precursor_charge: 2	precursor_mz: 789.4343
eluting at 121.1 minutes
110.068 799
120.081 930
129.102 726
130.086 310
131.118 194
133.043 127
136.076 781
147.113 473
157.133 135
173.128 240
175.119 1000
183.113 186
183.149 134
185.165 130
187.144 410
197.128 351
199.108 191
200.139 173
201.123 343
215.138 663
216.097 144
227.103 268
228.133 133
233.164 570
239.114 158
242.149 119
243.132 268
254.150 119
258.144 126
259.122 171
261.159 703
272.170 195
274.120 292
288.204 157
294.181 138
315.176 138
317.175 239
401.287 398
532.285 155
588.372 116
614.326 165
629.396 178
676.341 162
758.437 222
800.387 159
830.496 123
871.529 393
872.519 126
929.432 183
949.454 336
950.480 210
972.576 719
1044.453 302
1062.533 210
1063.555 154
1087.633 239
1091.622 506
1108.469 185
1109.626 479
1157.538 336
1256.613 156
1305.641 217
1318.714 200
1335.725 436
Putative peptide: ELPEHTLELDLIR
ID confidence: 0.90
PTMs: none | Calculated monoisotopic mass: 1576.8461 Da | Share of listed intensity explained: 32% | Bond coverage: 10 of 12 | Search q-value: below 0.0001
Peak assignments:
ion	m/z
y1+	175.119
a2+	215.138
b2+	243.132
y2+	288.204
y3+	401.287
y5+	629.396
y6+	758.437
y7+	871.529
b8+	949.454
y8+	972.576
b9+	1062.533
y9-H2O+	1091.622
y9+	1109.626
y11-NH3+	1318.714
y11+	1335.725

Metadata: Material from Schistosoma mansoni was analysed. The sample: material: male posterior third (back end); time: adult, 45 days after mouse infection; sex: male. Proteins were proteolysed with trypsin.